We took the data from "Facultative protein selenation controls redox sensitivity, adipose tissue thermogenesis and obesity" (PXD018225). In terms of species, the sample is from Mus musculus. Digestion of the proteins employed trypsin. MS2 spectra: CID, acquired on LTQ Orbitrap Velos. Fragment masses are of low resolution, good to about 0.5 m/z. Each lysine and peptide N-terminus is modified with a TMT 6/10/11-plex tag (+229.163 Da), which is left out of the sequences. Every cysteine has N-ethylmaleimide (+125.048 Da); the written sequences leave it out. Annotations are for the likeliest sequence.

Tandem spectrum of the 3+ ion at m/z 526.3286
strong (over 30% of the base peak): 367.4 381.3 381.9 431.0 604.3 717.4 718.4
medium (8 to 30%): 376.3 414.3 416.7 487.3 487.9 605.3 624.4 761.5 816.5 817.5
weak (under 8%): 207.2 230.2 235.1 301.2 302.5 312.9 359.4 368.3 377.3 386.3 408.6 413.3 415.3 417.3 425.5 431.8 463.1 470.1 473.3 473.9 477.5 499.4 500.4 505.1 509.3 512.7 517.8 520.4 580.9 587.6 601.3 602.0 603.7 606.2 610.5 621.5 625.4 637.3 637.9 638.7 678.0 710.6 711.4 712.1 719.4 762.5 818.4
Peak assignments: 301.2 is b1; 376.3 is y1; 377.3 is y1 M+1; 381.3 is b5(2+); 386.3 is a2; 414.3 is b2; 415.3 is b2 M+1; 431.0 is b6(2+); 487.3 is b7(2+); 499.4 is a3; 509.3 is b3-H2O; 601.3 is b8(2+); 604.3 is y2; 605.3 is y2 M+1; 624.4 is b4; 625.4 is b4 M+1; 717.4 is y3; 718.4 is y3 M+1; 761.5 is b5; 762.5 is b5 M+1; 816.5 is y4; 817.5 is y4 M+1
Possible identities:
1. ALLPHVLCK: 0.99
Modifications: only the fixed ones; Mass error: +4.0 ppm; Backbone bonds with an ion: 7 of 8; Species: Mus musculus